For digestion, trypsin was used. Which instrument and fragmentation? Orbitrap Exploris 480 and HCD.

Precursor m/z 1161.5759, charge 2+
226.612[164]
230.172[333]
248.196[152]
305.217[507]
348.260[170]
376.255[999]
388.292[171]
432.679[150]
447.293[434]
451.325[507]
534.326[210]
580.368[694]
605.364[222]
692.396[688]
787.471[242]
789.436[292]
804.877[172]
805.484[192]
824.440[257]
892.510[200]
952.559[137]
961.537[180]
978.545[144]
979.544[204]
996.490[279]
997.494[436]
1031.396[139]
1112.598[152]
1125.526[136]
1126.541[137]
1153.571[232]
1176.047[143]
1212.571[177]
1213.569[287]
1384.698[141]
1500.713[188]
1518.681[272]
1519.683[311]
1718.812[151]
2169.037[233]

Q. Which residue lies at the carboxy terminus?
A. It is lysine (K).

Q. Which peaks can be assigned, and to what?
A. 305.217 = whole tag; 348.260 = a1; 376.255 = b1; 447.293 = b2; 451.325 = y1; 534.326 = b3; 580.368 = y2; 605.364 = b4; 692.396 = b5; 787.471 = b6-H2O; 805.484 = b6; 824.440 = y4; 892.510 = b7; 961.537 = b8-H2O; 979.544 = b8; 996.490 = y6; 1125.526 = y7; 1212.571 = y8

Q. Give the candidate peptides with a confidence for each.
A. [TMTpro]-AASASISSMSEGDEDEK[TMTpro], 99%